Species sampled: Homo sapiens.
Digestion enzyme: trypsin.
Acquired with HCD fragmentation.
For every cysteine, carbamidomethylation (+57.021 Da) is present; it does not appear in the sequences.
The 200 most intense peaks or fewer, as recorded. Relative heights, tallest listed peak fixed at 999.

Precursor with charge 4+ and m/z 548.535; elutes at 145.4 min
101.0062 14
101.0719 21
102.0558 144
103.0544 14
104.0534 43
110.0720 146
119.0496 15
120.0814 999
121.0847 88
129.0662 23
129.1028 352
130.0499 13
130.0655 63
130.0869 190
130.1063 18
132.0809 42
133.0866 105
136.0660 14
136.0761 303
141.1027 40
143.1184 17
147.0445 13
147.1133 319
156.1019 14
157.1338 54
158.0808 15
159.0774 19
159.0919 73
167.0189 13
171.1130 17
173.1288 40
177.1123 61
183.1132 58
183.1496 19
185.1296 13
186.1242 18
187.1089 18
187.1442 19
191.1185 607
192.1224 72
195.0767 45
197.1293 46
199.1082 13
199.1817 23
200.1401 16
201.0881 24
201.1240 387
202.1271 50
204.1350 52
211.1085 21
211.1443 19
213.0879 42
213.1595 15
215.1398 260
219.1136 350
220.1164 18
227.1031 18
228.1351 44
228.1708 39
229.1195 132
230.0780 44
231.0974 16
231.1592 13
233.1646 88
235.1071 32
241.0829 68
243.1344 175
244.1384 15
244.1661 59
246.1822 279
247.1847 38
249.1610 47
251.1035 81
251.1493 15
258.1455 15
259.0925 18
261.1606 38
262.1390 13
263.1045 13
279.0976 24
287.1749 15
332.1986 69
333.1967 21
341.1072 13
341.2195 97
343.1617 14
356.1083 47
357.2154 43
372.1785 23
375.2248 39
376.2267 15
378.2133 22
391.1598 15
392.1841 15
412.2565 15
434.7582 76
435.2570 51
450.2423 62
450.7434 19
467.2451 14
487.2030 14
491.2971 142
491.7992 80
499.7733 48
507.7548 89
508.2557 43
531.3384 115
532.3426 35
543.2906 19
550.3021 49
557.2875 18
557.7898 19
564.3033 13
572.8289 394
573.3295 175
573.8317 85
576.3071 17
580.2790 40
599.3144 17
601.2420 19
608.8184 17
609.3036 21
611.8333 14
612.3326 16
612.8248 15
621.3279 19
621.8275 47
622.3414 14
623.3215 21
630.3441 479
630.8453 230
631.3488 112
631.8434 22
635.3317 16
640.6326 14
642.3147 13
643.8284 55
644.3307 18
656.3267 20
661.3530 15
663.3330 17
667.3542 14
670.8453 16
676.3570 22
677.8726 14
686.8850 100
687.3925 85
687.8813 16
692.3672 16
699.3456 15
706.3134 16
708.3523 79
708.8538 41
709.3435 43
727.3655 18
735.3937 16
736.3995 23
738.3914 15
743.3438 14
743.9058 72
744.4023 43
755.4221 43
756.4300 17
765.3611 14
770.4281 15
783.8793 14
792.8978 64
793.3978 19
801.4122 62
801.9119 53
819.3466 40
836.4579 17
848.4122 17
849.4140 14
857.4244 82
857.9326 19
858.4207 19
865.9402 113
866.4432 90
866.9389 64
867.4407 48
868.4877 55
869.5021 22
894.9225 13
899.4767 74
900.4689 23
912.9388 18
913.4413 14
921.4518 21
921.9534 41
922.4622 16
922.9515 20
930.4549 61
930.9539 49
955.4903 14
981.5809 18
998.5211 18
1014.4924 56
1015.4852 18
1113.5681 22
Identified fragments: 102.0558 imm E; 110.0720 imm H; 120.0814 imm F; 121.0847 imm F 13C; 129.1028 y1-H2O; 130.0869 y1-NH3; 136.0761 imm Y; 147.1133 y1; 191.1185 a2; 192.1224 a2 13C; 200.1401 int(NL-CO); 201.1240 int(LD-CO); 202.1271 int(LD-CO) 13C; 215.1398 int(LE-CO); 219.1136 b2; 220.1164 b2 13C; 228.1351 int(NL); 228.1708 y2-H2O; 229.1195 int(LD); 230.0780 int(N(deam)N); 231.0974 int(EE-CO); 233.1646 int(FL-CO); 241.0829 int(EE-H2O); 243.1344 int(LE); 244.1384 int(LE) 13C; 246.1822 y2; 247.1847 y2 13C; 251.1035 int(DY-CO); 259.0925 int(EE); 261.1606 int(FL); 279.0976 int(DY); 332.1986 b3; 343.1617 int(N(deam)NL); 357.2154 y3-H2O; 372.1785 int(LEE); 375.2248 y3; 376.2267 y3 13C; 378.2133 y6 2+; 392.1841 int(LDY); 434.7582 y7 2+; 435.2570 y7 2+ 13C; 487.2030 int(LEEN(deam)); 491.2971 y8 2+; 491.7992 y8 2+ 13C; 572.8289 y9 2+; 573.3295 y9 2+ 13C; 573.8317 y9 2+ 13C2; 599.3144 y5; 621.8275 y10-NH3 2+; 630.3441 y10 2+; 630.8453 y10 2+ 13C; 631.3488 y10 2+ 13C2; 677.8726 y11-H2O 2+; 686.8850 y11 2+; 687.3925 y11 2+ 13C; 735.3937 y12-NH3 2+; 738.3914 y6-NH3; 743.9058 y12 2+; 744.4023 y12 2+ 13C; 755.4221 y6; 756.4300 y6 13C; 801.4122 y13 2+; 801.9119 y13 2+ 13C; 819.3466 b7; 857.4244 y14-NH3 2+; 857.9326 y14-NH3 2+ 13C; 865.9402 y14 2+; 866.4432 y14 2+ 13C; 866.9389 y14 2+ 13C2; 867.4407 y14 2+ 13C3; 921.4518 y15-H2O 2+; 921.9534 y15-NH3 2+; 922.4622 y15-NH3 2+ 13C; 930.4549 y15 2+; 930.9539 y15 2+ 13C; 981.5809 y8; 1014.4924 b17-NH3 2+
Best match: AFLEEN(deam)NLDYIIRSHEVK
Estimated confidence: 90%
Could also be: AFLEENN(deam)LDYIIRSHEVK (prob. 5%)
Localization is not certain.
PTMs: deamidation on N6 | Organism: Homo sapiens | Neutral mass: 2190.111 Da